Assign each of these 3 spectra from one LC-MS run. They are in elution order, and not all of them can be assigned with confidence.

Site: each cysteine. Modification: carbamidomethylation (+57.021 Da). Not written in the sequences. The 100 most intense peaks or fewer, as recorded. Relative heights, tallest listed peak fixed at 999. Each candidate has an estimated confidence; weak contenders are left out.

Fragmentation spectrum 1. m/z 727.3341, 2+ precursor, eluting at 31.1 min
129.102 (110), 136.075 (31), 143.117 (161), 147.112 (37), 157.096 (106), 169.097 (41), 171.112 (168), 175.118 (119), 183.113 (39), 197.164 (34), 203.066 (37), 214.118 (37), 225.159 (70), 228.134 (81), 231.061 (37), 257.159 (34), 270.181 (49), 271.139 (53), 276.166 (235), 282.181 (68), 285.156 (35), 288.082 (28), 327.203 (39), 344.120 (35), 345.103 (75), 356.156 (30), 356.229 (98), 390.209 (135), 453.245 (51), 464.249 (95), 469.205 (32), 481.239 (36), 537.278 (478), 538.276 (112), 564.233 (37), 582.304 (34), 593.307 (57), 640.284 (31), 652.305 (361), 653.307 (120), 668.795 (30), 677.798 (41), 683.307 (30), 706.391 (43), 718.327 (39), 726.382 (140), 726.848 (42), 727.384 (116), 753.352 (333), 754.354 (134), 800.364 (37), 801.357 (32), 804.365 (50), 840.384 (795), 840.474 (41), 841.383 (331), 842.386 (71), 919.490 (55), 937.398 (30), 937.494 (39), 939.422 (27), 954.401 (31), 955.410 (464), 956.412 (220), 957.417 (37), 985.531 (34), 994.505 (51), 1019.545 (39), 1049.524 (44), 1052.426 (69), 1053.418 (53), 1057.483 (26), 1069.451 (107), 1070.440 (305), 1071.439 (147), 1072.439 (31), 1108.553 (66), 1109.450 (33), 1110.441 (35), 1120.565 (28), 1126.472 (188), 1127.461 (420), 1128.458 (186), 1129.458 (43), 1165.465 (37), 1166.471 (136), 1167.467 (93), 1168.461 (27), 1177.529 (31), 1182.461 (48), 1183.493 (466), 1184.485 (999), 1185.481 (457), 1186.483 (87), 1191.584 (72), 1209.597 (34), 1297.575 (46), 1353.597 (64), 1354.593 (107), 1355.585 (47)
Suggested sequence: VGLGGN[+0.9840]DSTDFNTR (confidence 98%)
Molecular formula: C59H92N18O25
Error: +3.8 ppm
Matched intensity: 74%
Organism: Flavobacterium johnsoniae
Observed mass: 1452.654 Da
Order not fixed by the main ion series: none
Peak labels: {"129.102": "a2", "143.117": "int GL-CO", "157.096": "b2", "171.112": "int GL", "175.118": "y1", "203.066": "int DS", "228.134": "int GLG", "231.061": "int N[+0.9840]D", "270.181": "b3", "276.166": "y2", "285.156": "int GLGG", "288.082": "int GN[+0.9840]D", "327.203": "b4", "345.103": "int GGN[+0.9840]D", "390.209": "y3", "469.205": "y8-H2O^2", "481.239": "b6-H2O", "537.278": "y4", "538.276": "y4+i", "564.233": "y10^2", "640.284": "y12-H2O^2", "652.305": "y5", "653.307": "y5+i", "668.795": "y13-H2O^2", "677.798": "y13^2", "718.327": "precursor-H2O^2", "753.352": "y6", "754.354": "y6+i", "840.384": "y7", "841.383": "y7+i", "842.386": "y7+2i", "937.398": "y8-H2O", "955.410": "y8", "956.412": "y8+i", "957.417": "y8+2i", "1052.426": "y9-H2O", "1070.440": "y9", "1071.439": "y9+i", "1072.439": "y9+2i", "1109.450": "y10-H2O", "1110.441": "y10-NH3", "1127.461": "y10", "1128.458": "y10+i", "1129.458": "y10+2i", "1166.471": "y11-H2O", "1167.467": "y11-H2O+i", "1168.461": "y11-H2O+2i", "1184.485": "y11", "1185.481": "y11+i", "1186.483": "y11+2i", "1297.575": "y12", "1354.593": "y13"}

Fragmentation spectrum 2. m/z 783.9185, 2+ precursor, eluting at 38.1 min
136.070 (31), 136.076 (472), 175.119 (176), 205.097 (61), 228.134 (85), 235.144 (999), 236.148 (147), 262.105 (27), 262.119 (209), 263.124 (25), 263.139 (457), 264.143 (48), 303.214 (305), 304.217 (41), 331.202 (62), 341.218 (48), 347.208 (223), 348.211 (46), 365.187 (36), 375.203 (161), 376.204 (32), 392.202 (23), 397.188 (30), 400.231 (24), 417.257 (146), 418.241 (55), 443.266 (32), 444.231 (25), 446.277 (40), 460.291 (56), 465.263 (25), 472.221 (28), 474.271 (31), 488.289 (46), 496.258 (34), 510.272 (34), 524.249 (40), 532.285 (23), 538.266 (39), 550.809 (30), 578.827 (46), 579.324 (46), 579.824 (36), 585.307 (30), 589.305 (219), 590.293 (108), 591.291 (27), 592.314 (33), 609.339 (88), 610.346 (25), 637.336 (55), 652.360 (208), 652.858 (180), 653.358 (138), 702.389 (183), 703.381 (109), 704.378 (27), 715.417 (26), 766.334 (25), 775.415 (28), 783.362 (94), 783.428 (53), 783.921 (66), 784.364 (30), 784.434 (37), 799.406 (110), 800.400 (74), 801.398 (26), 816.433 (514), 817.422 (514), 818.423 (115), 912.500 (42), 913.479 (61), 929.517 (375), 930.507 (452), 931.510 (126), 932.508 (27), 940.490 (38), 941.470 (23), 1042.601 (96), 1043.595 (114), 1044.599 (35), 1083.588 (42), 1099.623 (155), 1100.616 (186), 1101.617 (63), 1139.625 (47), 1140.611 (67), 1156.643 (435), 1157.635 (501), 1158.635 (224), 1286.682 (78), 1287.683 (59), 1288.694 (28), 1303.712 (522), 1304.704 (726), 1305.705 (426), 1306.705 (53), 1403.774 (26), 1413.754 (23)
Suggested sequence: YVFGGLINLGDNKR selected as M+1 (confidence 40%) or YVFGGLIN[+0.9840]LGDNKR (confidence 20%)
Either deamidation, or the instrument picked a heavier isotope.
Observed mass: 1565.822 Da (M+1 peak)
Peak labels under the best match: {"136.076": "imm. Y", "175.119": "y1", "205.097": "int FG", "228.134": "int IN", "235.144": "a2", "236.148": "a2+i", "262.119": "int FGG", "263.124": "int FGG+i", "263.139": "b2", "264.143": "b2+i", "303.214": "y2", "304.217": "y2+i", "341.218": "int LIN", "375.203": "int FGGL", "376.204": "int FGGL+i", "392.202": "b3-H2O", "400.231": "y3-NH3", "417.257": "y3", "465.263": "y8^2", "496.258": "a5", "524.249": "b5", "532.285": "y4", "578.827": "y11^2", "579.324": "y11^2+i", "579.824": "y11^2+2i", "589.305": "y5", "609.339": "a6", "610.346": "a6+i", "637.336": "b6", "652.360": "y12^2", "652.858": "y12^2+i", "653.358": "y12^2+2i", "702.389": "y6", "783.428": "precursor^2", "799.406": "y7-NH3", "816.433": "y7", "929.517": "y8", "1042.601": "y9", "1043.595": "y9+i", "1044.599": "y9+2i", "1099.623": "y10", "1139.625": "y11-NH3", "1156.643": "y11", "1286.682": "y12-NH3", "1287.683": "y12-NH3+i", "1288.694": "y12-NH3+2i", "1303.712": "y12", "1304.704": "y12+i", "1305.705": "y12+2i", "1306.705": "y12+3i"}

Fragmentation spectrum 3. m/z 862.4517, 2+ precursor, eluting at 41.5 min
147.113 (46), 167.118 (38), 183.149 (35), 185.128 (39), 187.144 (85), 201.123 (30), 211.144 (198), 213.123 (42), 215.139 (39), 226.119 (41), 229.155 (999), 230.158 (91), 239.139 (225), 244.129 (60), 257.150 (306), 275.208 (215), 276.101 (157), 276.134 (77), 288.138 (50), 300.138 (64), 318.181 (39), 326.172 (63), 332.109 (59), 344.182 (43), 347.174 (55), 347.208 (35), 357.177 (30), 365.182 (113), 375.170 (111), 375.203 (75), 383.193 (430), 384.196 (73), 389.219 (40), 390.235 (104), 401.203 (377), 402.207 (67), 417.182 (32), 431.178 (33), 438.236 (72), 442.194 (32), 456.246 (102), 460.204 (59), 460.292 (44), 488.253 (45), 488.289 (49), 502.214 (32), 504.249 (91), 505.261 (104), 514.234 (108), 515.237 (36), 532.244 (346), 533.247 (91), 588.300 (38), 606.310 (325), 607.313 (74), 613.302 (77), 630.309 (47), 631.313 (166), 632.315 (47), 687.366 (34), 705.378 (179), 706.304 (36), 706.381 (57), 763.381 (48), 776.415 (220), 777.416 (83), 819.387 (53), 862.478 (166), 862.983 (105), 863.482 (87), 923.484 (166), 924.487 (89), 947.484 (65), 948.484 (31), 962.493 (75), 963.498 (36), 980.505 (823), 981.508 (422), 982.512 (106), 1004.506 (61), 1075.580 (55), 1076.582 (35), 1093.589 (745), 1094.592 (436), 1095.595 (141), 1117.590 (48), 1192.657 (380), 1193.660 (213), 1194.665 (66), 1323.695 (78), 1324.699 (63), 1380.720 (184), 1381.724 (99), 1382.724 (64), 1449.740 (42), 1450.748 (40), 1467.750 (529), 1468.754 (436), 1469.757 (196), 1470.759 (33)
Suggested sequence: [+42.0106]-TISGMVLGFAVTDDKK (confidence 90%)
Molecular formula: C76H126N18O25S
Error: +1.5 ppm
Matched intensity: 85%
Organism: Flavobacterium johnsoniae
Observed mass: 1722.889 Da
Order not fixed by the main ion series: T1-I2
Peak labels: {"147.113": "y1", "201.123": "int IS", "229.155": "a2", "230.158": "a2+i", "239.139": "b2-H2O", "244.129": "int DK", "257.150": "b2", "275.208": "y2", "276.101": "int SGM", "276.134": "int GFA", "288.138": "int GMV", "318.181": "int LGF", "326.172": "b3-H2O", "332.109": "int TDD", "344.182": "b3", "375.170": "int SGMV", "375.203": "int GFAV", "383.193": "b4-H2O", "384.196": "b4-H2O+i", "389.219": "int LGFA", "390.235": "y3", "401.203": "b4", "402.207": "b4+i", "431.178": "int VTDD", "460.204": "int TDDK", "504.249": "a5", "505.261": "y4", "514.234": "b5-H2O", "515.237": "b5-H2O+i", "532.244": "b5", "533.247": "b5+i", "588.300": "y5-H2O", "606.310": "y5", "607.313": "y5+i", "613.302": "b6-H2O", "631.313": "b6", "632.315": "b6+i", "687.366": "y6-H2O", "705.378": "y6", "706.381": "y6+i", "776.415": "y7", "777.416": "y7+i", "923.484": "y8", "924.487": "y8+i", "962.493": "y9-H2O", "963.498": "y9-H2O+i", "980.505": "y9", "981.508": "y9+i", "982.512": "y9+2i", "1075.580": "y10-H2O", "1076.582": "y10-H2O+i", "1093.589": "y10", "1094.592": "y10+i", "1095.595": "y10+2i", "1192.657": "y11", "1193.660": "y11+i", "1194.665": "y11+2i", "1323.695": "y12", "1324.699": "y12+i", "1380.720": "y13", "1381.724": "y13+i", "1382.724": "y13+2i", "1449.740": "y14-H2O", "1450.748": "y14-H2O+i", "1467.750": "y14", "1468.754": "y14+i", "1469.757": "y14+2i", "1470.759": "y14+3i"}

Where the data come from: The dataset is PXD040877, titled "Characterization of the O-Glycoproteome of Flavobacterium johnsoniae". Sample origin: Flavobacterium johnsoniae UW101. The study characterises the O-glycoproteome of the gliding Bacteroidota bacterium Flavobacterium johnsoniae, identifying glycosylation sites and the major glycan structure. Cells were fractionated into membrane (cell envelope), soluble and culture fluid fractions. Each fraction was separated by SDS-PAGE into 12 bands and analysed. Recorded for this sample: strain: UW101; extract: SDS-PAGE gel bands, trypsin digest. The peptides result from digestion with trypsin. These spectra were measured on Orbitrap Fusion Lumos.